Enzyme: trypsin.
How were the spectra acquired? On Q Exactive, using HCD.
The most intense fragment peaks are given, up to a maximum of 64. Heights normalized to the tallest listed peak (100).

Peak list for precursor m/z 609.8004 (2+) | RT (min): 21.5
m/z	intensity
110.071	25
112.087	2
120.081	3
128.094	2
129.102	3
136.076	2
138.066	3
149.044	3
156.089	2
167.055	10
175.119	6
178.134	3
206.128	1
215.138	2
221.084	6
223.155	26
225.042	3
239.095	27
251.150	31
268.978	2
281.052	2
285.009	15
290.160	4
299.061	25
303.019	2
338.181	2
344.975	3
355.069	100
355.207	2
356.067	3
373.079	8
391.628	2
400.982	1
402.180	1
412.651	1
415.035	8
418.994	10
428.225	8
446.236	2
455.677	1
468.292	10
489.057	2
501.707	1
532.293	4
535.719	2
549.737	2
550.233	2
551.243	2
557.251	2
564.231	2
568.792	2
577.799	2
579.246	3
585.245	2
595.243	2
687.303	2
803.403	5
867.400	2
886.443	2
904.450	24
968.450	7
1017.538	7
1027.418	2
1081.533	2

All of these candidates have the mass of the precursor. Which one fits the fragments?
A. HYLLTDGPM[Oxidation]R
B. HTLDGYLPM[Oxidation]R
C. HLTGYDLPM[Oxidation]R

Best fit: C
Ion types: b and y; matched: 2 for A, 5 for B and 7 for C.

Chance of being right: 95%
Peak assignments:
mz,ion
251.150,b2
223.155,a2
110.071,immonium H
904.450,y8-CH4SO
468.292,y4-CH4SO
968.450,y8
1017.538,y9-CH4SO
175.119,y1
803.403,y7-CH4SO
532.293,y4
577.799,prec-CH4SO(2+)
355.207,y3-CH4SO
687.303,b6
867.400,y7
136.076,immonium Y
1081.533,y9
112.087,immonium R-NH3
402.180,y3-NH3